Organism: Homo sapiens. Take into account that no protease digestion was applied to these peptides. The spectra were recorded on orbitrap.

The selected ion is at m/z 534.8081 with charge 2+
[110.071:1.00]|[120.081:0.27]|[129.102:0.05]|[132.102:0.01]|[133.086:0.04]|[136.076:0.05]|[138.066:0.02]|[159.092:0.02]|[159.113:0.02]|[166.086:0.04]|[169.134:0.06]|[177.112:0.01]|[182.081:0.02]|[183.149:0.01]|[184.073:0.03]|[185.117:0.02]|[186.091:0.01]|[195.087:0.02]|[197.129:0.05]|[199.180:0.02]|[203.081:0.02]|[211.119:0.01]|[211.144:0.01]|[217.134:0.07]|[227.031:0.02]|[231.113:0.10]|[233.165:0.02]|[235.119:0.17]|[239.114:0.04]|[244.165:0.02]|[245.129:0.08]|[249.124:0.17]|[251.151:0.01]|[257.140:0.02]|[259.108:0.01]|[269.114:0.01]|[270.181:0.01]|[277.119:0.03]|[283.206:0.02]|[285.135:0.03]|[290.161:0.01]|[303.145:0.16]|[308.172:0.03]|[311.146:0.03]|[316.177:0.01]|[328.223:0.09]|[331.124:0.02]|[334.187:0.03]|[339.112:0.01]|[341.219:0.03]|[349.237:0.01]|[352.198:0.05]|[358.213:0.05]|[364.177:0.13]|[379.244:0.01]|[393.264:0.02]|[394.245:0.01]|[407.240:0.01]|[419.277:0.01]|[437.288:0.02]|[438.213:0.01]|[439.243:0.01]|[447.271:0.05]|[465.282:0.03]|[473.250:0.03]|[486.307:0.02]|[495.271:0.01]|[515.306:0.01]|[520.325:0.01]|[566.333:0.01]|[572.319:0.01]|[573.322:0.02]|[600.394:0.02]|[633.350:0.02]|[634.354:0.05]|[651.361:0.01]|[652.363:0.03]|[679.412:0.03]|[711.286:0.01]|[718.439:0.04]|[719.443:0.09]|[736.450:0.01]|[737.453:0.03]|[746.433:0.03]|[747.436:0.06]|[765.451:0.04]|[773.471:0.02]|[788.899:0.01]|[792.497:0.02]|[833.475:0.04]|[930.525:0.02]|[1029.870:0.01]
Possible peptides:
1. EFLLTHPVL (0.99)
Molecular formula: C52H81N11O13
Matched intensity: 43%
Labelled peaks:
y1: 132.102
y3: 328.223
y4: 465.282
y5: 566.333
y6: 679.412
y7: 792.497
b2: 277.119
y4-H2O: 447.271
b2-H2O: 259.108
a2: 249.124
internal HPV: 334.187
internal LTH: 352.198
H immonium: 110.071
F immonium: 120.081
Likely interfering peptide: HPFLVGLHF [z=2] - y1 166.086, b2 235.119, y2 303.145, y4 473.250, b4 495.271, y5 572.319, b6 651.361